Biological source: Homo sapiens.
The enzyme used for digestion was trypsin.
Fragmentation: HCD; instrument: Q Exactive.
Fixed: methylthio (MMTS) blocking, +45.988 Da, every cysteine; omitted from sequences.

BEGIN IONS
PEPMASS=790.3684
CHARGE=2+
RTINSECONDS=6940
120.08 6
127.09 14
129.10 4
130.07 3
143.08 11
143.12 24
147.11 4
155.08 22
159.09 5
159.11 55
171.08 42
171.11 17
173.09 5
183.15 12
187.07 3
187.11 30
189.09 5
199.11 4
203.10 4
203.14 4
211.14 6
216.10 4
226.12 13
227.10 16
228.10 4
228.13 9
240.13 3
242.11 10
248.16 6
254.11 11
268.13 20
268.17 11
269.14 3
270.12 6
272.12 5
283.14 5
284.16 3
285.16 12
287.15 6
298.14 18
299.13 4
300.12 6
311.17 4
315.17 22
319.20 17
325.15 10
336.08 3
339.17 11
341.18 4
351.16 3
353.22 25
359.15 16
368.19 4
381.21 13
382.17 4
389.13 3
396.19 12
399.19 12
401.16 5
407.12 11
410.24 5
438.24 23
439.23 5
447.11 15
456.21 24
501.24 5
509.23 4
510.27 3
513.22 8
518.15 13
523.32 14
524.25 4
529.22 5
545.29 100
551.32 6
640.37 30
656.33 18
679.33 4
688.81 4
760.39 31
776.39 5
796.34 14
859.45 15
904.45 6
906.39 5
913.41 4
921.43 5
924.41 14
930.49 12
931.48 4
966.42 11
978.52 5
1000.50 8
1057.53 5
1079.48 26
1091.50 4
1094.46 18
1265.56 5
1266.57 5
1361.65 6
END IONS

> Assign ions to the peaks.
m/z 129.10: y1-H2O
m/z 147.11: y1
m/z 159.09: imm(W)
m/z 159.11: a2
m/z 187.11: b2
m/z 248.16: y2
m/z 298.14: b3-NH3
m/z 315.17: b3
m/z 319.20: y3
m/z 399.19: int(PEAT)
m/z 407.12: int(WCA)
m/z 501.24: b4
m/z 545.29: y5
m/z 656.33: y6-NH3
m/z 688.81: y12-NH3++
m/z 760.39: y7
m/z 859.45: y8
m/z 930.49: y9
m/z 1079.48: y10
m/z 1265.56: y11

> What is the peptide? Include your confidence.
SVQWCAVSQPEATK
Certainty: very high, 99%

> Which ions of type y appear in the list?
y1, y2, y3, y5, y7, y8, y9, y10 and y11.

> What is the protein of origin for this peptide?
Lactotransferrin (LTF, P02788), residues 24 to 37.